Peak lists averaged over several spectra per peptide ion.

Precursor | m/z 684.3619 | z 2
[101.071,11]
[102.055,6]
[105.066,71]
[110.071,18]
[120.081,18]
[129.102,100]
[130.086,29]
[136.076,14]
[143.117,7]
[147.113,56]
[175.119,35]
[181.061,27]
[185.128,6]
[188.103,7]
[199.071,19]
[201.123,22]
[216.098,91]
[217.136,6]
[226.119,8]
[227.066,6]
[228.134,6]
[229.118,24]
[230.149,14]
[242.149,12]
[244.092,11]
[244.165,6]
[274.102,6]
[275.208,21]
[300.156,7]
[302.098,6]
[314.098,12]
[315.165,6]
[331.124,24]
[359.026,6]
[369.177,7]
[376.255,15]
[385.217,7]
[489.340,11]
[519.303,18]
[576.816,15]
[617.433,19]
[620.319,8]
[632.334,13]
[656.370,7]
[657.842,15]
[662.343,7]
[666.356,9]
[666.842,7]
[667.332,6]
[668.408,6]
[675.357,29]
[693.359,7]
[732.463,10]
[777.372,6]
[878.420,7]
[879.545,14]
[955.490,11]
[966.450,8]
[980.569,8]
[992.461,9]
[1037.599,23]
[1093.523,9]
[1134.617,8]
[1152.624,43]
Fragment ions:
147.113  y1
275.208  y2
376.255  y3
489.340  y4
617.433  y5
732.463  y6
980.569  y8
1037.599  y9
519.303  y9++
1152.624  y10
576.816  y10++
216.098  b2
331.124  b3
992.461  b9
1093.523  b10
129.102  y1-H2O
130.086  y1-NH3
1134.617  y10-H2O
632.334  y11-NH3++
199.071  b2-NH3
314.098  b3-NH3
188.103  a2
675.357  precursor-H2O++
230.149  int. TK
244.092  int. QD
274.102  int. DGT
101.071  imm(Q)
120.081  imm(F)
Match: SQDGTFDKLTKK 0.99
Modifications: none; Elemental formula: C59H98N16O21; Theoretical neutral mass: 1366.7092 Da; Explained intensity: 60%; Bond coverage: 9 of 11; Source protein: Small ribosomal subunit protein uS2 (rpsB, P0A7V0); Residues: 121-132; Taxon: Escherichia coli

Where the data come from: Sample organism: Escherichia coli. Fragmentation mode: HCD.